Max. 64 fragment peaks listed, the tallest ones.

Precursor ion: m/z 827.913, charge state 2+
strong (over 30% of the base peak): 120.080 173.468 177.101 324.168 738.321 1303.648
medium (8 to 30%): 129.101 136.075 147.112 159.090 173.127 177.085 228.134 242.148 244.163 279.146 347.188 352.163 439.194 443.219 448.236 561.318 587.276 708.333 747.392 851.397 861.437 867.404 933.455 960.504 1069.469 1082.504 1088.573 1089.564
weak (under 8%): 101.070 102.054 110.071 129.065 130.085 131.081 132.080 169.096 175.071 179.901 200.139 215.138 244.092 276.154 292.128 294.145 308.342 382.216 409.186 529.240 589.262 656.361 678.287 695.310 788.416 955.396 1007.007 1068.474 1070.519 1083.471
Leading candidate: (cam)-FFSQQVNWITAEK - tentative, 60%
Observed mass: 1653.811 Da
Interpreted peaks: imm Q = 101.070, imm E = 102.054, imm F = 120.080, y1-H2O = 129.101, y1-NH3 = 130.085, y1 = 147.112, imm W = 159.090, a1 = 177.101, int(QV-CO) = 200.139, int(IT) = 215.138, int(QV) = 228.134, y2 = 276.154, a2 = 324.168, y3 = 347.188, b2 = 352.163, b3 = 439.194, int(SQQV) = 443.219, y4 = 448.236, y5 = 561.318, b5-NH3 = 678.287, b5 = 695.310, y6 = 747.392, y7 = 861.437, y8 = 960.504, y9 = 1088.573, y11 = 1303.648

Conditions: The analysed material came from Labeo rohita. The sample: material: intestine tissue; treatment: vehicle (PBS injection); time: 48 hours post infection. Protein digestion was performed with trypsin. Fragmentation by HCD; spectra measured on Orbitrap Fusion.